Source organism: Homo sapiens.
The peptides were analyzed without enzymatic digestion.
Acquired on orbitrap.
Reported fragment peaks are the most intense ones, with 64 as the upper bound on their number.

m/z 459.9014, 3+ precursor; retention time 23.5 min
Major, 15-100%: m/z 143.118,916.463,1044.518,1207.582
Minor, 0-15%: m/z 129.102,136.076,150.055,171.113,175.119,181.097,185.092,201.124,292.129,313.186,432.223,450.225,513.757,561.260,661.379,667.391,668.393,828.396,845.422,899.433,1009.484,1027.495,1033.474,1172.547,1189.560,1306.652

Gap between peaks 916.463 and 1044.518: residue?
Difference 128.055, in line with glutamine (Q) (residue mass 128.059).

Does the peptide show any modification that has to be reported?
No, there is none to report.

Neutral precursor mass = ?
1376.682 Da, which is the difference m/z − 1.00728 multiplied by 3.

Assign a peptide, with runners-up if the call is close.
AVYQAGAREGAER
Certainty: 99%
Other possibilities: none found

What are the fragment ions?
y11 at 1207.582, y9 at 916.463, y10 at 1044.518, a2 at 143.118, imm. Y at 136.076, y10-NH3 at 1027.495, y8 at 845.422, y12 at 1306.652, y1 at 175.119, b2 at 171.113, y9-NH3 at 899.433, int YQ at 292.129, y8-NH3 at 828.396, y11-H2O at 1189.560, y10-H2O²⁺ at 513.757, y4 at 432.223, y5 at 561.260, y9-NH3²⁺ at 450.225

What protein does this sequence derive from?
Apolipoprotein E (APOE, P02649), residues 178 to 190.

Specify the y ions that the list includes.
y1, y4, y5, y8, y9, y10, y11 and y12.

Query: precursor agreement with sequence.
Theoretical m/z 459.9005; mass error +2.0 ppm.

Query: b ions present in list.
b2.